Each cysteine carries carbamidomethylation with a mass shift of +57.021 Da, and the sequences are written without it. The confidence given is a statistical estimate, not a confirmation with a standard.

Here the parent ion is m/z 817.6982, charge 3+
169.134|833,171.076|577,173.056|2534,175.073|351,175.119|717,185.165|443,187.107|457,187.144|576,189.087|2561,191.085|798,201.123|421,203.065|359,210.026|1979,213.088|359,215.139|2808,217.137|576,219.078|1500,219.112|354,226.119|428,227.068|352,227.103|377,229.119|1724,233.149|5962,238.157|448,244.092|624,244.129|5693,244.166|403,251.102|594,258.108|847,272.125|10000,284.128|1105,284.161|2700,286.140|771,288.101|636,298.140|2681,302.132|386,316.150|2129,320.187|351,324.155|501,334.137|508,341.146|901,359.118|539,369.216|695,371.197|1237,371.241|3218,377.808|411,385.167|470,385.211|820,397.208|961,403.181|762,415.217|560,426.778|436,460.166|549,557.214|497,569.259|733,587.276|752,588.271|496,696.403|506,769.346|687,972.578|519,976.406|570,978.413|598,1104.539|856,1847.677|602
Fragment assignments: 233.149 y2, 320.187 y3, 976.406 y18^2+, 173.056 b2, 272.125 b3, 385.211 b4, 587.276 b6, 215.139 y2-18, 569.259 b6-18, 244.129 a3, 298.140 internal LDS-18, 316.150 internal LDS, 359.118 internal DQD, 403.181 internal DSVT, 415.217 internal VLDS, 460.166 internal TDQD
Call: DGVLDSVTDQDSKDSTYSMSSTL
Match probability: 90%
Competing matches: n/a
Modified residues: none
Formula: C99H159N25O45S
Matched intensity: 49%
Observed mass: 2450.073 Da
Termini: one end was not made by the enzyme

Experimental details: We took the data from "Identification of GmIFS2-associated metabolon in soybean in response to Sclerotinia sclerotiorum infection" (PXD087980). The origin of the sample is Glycine max. The study looks for proteins that associate with soybean isoflavone synthase 2 (GmIFS2) in stems infected with Sclerotinia sclerotiorum, to characterise the isoflavonoid metabolon linked to glyceollin biosynthesis. GmIFS2-YFP transgenic plants were pulled down with anti-GFP beads and compared with wild-type extracts spiked with recombinant YFP, with three biological replicates per group. The sample: strain: Williams 82; material: stem; genotype: GmIFS2-YFP transgenic; treatment: Sclerotinia sclerotiorum infection; extract: anti-GFP co-immunoprecipitation. Protein digestion was performed with trypsin. Run on Q Exactive.